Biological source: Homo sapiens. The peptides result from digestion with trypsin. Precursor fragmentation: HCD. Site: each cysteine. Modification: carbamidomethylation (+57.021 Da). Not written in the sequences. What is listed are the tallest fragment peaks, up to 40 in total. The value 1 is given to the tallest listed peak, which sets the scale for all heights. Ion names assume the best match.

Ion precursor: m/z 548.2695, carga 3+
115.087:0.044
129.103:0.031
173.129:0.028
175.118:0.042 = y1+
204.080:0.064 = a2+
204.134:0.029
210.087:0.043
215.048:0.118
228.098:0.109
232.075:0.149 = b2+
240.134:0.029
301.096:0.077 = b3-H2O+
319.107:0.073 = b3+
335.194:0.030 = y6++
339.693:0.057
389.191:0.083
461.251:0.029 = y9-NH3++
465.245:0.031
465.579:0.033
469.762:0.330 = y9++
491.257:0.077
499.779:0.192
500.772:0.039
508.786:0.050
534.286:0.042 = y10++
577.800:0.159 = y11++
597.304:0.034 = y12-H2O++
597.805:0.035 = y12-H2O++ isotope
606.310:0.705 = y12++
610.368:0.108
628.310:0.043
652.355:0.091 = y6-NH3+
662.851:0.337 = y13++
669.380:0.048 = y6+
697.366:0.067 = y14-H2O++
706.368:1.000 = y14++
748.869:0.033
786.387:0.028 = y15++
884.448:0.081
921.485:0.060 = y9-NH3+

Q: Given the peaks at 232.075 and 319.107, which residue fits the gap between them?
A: Difference 87.032, in line with serine (S) (residue mass 87.032).

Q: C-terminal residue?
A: R, that is, arginine.

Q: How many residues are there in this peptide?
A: It has 16 residues.

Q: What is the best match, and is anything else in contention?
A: ACSLGSEPTAPGPSRR
Est. probability: 99%

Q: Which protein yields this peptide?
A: Prickle planar cell polarity protein 3 (PRICKLE3, O43900), residues 365 to 380.

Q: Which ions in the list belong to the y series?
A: y1, y6, y9, y10, y11, y12, y13, y14 and y15.

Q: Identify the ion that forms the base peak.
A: That's y14++ at m/z 706.368, in other words the last 14 residues (SLGSEPTAPGPSRR), charge 2+.